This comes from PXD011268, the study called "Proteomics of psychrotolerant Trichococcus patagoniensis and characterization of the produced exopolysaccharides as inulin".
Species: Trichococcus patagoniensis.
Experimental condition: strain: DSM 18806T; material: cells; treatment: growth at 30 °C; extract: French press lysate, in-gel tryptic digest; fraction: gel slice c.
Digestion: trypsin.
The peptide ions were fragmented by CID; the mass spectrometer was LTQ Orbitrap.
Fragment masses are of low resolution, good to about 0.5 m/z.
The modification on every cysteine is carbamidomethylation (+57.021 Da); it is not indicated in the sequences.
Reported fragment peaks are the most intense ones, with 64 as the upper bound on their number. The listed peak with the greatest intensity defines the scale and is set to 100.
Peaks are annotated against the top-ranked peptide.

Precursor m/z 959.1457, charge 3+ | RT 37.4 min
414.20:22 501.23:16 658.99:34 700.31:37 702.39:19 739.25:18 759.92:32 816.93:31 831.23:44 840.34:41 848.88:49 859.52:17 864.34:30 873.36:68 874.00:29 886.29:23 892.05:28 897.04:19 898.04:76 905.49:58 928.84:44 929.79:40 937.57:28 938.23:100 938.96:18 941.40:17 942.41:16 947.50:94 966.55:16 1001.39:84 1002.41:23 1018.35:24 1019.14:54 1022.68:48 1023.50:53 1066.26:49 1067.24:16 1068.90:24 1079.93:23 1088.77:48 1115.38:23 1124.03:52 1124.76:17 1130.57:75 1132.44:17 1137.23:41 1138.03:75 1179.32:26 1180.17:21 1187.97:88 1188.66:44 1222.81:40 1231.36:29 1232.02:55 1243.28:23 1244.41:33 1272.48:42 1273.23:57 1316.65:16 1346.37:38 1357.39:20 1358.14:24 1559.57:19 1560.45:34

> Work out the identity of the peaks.
414.20 y4 | 501.23 y5 | 700.31 y7 | 831.23 y8 | 1001.39 y10 | 1130.57 y11 | 1357.39 y13 | 1559.57 y15 | 905.49 y17^2+ | 1018.35 y19^2+ | 1068.90 y20^2+ | 1138.03 y21^2+ | 1244.41 y24^2+ | 1272.48 y25^2+ | 1346.37 y26^2+ | 898.04 y26^3+ | 739.25 b8 | 840.34 b9 | 1066.26 b11 | 1316.65 b13 | 658.99 b13^2+ | 702.39 b14^2+ | 759.92 b15^2+ | 816.93 b16^2+ | 873.36 b17^2+ | 938.23 b18^2+ | 966.55 b19^2+ | 1022.68 b20^2+ | 1088.77 b21^2+ | 1124.03 b22^2+ | 1187.97 b23^2+ | 1232.02 b24^2+ | 864.34 b17-H2O^2+ | 848.88 y16^2+ or y25^3+ | 1079.93 b21-NH3^2+ or b21-H2O^2+ | 1115.38 b22-NH3^2+ or b22-H2O^2+ | 1002.41 y10 isotope | 1067.24 b11 isotope

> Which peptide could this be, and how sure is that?
SPFGGGVHTPELHSDNLEGLMAQSPGLK [0.99]

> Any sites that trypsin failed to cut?
None.

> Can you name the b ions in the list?
b8, b9, b11, b13, b14, b15, b16, b17, b18, b19, b20, b21, b22, b23 and b24.